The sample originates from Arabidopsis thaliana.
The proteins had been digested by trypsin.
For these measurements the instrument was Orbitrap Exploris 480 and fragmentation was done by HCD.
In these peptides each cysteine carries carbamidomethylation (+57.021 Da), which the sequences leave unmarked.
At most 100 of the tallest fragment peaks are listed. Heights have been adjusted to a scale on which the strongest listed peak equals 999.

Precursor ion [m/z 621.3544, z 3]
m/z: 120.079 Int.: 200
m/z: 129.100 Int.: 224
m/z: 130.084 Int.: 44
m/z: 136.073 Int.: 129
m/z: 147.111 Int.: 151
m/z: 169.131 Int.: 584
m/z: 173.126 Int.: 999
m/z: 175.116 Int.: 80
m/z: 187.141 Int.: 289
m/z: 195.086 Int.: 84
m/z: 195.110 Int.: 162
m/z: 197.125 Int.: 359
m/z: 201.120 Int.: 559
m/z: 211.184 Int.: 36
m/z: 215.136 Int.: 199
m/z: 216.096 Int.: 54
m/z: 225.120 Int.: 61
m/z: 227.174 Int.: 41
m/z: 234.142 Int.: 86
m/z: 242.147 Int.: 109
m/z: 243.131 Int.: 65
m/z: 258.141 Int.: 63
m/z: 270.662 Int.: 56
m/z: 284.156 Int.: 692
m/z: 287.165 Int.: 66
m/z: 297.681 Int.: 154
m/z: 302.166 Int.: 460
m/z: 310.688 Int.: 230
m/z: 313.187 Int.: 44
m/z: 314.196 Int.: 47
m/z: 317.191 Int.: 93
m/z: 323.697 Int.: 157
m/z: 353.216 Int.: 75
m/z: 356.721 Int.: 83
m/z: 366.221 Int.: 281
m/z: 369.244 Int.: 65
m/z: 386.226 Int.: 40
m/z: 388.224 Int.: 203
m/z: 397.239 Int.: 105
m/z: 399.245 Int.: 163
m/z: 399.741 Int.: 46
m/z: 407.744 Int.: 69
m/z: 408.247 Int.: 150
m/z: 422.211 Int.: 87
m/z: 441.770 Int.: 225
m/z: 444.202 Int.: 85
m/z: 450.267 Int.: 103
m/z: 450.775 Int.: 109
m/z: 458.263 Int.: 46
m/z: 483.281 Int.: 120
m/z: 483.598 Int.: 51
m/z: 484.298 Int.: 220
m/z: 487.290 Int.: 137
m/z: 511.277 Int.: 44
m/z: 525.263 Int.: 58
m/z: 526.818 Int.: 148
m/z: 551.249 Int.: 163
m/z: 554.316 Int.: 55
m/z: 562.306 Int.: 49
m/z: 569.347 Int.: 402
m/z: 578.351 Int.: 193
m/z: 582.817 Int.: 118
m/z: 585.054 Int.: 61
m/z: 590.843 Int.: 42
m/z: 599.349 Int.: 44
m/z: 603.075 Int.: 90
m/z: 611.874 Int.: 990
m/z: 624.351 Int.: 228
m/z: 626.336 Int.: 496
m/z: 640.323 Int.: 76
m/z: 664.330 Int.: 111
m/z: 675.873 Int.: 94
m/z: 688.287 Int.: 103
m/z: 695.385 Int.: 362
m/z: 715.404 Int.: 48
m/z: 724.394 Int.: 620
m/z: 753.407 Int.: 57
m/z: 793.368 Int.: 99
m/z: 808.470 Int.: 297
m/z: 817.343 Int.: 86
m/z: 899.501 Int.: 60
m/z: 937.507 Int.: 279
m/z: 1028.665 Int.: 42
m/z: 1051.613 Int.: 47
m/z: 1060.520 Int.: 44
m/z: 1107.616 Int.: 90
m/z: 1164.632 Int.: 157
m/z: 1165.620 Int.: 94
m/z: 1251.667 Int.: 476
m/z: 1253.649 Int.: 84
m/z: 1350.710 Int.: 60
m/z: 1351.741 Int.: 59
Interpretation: TVTLPVSGGLEIAHVAAAR 0.99
Chemical formula: C82H140N24O25
Error: -0.4 ppm
Backbone bonds with an ion: 15 of 18
Neutral mass: 1861.041 Da
Peak annotations: 169.131 (int PV-CO), 173.126 (a2), 175.116 (y1), 187.141 (int TL-CO), 197.125 (int PV), 201.120 (b2), 215.136 (int TL), 225.120 (int LE-H2O), 242.147 (int VAA), 243.131 (int LE), 284.156 (b3-H2O), 302.166 (b3), 317.191 (y3), 388.224 (y4), 397.239 (b4-H2O), 487.290 (y5), 511.277 (int PVSGGL), 554.316 (y11²⁺), 582.817 (y12²⁺), 624.351 (y6), 626.336 (y13²⁺), 675.873 (y14²⁺), 695.385 (y7), 715.404 (y15-H2O²⁺), 724.394 (y15²⁺), 808.470 (y8), 937.507 (y9), 1107.616 (y11), 1164.632 (y12), 1251.667 (y13), 1350.710 (y14)